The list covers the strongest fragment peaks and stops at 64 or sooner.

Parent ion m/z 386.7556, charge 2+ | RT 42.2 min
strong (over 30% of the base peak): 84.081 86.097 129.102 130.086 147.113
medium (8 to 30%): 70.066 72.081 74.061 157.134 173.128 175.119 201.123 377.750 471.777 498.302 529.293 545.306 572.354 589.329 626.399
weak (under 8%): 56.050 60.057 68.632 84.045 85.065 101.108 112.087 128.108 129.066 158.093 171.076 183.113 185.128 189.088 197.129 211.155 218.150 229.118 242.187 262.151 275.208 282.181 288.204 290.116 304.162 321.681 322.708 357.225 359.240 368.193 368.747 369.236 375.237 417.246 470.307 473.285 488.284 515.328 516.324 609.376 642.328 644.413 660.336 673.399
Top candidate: KLKGQAK - 0.75
Precursor neutral mass: 771.497 Da
Ion assignments: immonium Q-17 at 84.045; immonium K-17 at 84.081; immonium L/I at 86.097; a1 at 101.108; y1-18 at 129.102; y1-17 at 130.086; y1 at 147.113; y2-17 at 201.123; y2 at 218.150; b2 at 242.187; y6^2 at 322.708; parent-18^2 at 377.750; b6-17 at 609.376; b6 at 626.399; y6 at 644.413

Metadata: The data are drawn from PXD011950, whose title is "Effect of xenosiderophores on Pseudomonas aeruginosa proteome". Derived from Pseudomonas aeruginosa PAO1. Sample conditions: strain: PAO1; material: cell lysate; medium: iron-starvation medium. Digestion enzyme: trypsin. Spectra were acquired on Q Exactive.